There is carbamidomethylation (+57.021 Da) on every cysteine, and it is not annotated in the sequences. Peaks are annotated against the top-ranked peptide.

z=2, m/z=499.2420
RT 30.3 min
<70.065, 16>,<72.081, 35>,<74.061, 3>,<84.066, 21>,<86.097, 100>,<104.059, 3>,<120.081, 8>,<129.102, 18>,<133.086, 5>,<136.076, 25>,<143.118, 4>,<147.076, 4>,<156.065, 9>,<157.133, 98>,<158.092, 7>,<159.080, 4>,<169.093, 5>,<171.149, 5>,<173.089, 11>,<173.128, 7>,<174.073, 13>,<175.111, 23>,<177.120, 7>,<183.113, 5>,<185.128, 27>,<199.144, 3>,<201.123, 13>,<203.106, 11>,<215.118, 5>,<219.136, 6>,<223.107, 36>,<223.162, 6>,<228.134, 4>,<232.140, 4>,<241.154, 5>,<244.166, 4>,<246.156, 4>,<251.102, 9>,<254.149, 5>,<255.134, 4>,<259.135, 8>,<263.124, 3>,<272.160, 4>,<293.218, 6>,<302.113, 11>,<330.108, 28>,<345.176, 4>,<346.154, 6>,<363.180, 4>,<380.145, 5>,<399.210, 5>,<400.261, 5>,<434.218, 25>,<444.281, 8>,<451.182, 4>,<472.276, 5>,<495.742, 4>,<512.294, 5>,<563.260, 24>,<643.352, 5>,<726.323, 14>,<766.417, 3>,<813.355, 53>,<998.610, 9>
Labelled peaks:
- y2, 232.140
- y3, 363.180
- y4, 434.218
- y5, 563.260
- y6, 726.323
- y7, 813.355
- b2, 185.128
- b3, 272.160
- y1-NH3, 158.092
- y3-NH3, 346.154
- b3-H2O, 254.149
- a2, 157.133
- a3, 244.166
- int IS-CO, 173.128
- int IS-H2O, 183.113
- int IS, 201.123
- int SY-CO, 223.107
- int SY, 251.102
- int SYE, 380.145
- int SYEA, 451.182
- L/I immonium, 86.097
- Y immonium, 136.076
Assignment: AISYEAMGR
How sure: 99%
Other candidates: nothing close
Elemental formula: C42H68N12O14S | Calculated monoisotopic mass: 996.4699 Da | Intensity explained: 58% | Cleavages seen: 6 of 8 | Protein: Uncharacterized protein (LOC112293384, A0A2K1L0J5) | Residues: 176-184 | Measured neutral mass: 996.469 Da

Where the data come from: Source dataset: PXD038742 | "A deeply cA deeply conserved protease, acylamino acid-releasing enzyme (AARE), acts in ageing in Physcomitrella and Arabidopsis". Experimental condition: organism: Physcomitrella patens. The digestion used trypsin. Which instrument? Q Exactive.